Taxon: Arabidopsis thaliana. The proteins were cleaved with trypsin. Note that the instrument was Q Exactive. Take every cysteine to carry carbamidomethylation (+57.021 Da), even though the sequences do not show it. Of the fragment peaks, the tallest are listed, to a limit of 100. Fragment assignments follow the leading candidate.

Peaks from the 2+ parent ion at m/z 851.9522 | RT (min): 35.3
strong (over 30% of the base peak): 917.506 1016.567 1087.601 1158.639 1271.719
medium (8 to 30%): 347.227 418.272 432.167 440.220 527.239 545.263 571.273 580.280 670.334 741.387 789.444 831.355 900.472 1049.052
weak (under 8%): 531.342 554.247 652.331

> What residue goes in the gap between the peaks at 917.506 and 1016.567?
The two peaks differ by 99.061; this matches valine (V), residue mass 99.068.

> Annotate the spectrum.
m/z 347.227: y3
m/z 418.272: y4
m/z 531.342: y5
m/z 789.444: y7
m/z 917.506: y8
m/z 1016.567: y9
m/z 1087.601: y10
m/z 1158.639: y11
m/z 1271.719: y12
m/z 432.167: b5
m/z 545.263: b6
m/z 900.472: y8-NH3
m/z 527.239: b6-H2O

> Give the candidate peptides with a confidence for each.
SSAGELAAVQEELALSK
Reliability: very strong, 99%